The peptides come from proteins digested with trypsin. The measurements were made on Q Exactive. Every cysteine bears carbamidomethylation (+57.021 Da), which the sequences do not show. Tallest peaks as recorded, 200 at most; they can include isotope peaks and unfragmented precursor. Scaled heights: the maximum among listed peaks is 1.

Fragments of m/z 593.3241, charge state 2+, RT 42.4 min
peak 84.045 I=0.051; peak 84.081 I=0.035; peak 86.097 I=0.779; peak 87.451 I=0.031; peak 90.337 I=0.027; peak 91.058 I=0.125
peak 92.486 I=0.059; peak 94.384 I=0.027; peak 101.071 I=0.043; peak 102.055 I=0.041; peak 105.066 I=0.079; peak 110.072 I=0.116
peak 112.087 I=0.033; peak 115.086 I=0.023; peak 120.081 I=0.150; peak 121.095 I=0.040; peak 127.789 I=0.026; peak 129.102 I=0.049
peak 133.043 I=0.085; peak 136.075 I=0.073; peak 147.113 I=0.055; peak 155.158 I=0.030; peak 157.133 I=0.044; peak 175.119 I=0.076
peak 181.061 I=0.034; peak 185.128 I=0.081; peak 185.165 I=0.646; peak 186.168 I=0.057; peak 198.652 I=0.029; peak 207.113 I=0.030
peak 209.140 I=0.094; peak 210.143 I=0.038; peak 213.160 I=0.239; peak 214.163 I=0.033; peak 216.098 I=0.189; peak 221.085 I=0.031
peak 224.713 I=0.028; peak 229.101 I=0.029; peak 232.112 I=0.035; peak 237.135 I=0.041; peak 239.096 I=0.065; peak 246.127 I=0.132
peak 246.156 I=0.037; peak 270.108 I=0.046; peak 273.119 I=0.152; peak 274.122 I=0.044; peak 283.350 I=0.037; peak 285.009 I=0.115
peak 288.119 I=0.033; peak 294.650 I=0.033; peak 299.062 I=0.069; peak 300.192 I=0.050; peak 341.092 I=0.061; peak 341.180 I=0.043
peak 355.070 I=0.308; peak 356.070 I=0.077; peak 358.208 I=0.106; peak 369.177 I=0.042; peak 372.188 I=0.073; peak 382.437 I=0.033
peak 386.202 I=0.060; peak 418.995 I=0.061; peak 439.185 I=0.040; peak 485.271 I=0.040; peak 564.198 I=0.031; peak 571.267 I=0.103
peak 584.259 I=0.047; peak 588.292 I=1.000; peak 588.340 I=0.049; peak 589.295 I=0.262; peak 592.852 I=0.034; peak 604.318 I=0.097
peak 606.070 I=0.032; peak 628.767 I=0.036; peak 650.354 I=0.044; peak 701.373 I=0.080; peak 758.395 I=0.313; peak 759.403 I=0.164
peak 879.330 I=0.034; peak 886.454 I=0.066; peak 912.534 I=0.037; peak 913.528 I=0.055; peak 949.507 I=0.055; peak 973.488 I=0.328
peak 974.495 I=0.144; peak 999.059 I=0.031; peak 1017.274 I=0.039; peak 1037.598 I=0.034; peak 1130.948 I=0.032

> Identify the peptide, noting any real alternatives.
IVSQGIPMNAR - high

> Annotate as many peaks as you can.
y1 (175.12); y2 (246.16); y5 (588.29); y5^2 (294.65); y6 (701.37); y7 (758.40); y8 (886.45); y9 (973.49); b2 (213.16); b3 (300.19); b5 (485.27); y5-NH3 (571.27); a2 (185.17); internal-SQ (216.10); internal-PM (229.10); internal-SQG (273.12); internal-VSQG (372.19); internal-SQGI (386.20); Q-NH3 immonium (84.05); L/I immonium (86.10); Q immonium (101.07); R-NH3 immonium (112.09); a2 13C (186.17); b2 13C (214.16); internal-SQG 13C (274.12); y5 13C (589.30); y7 13C (759.40); y9 13C (974.50)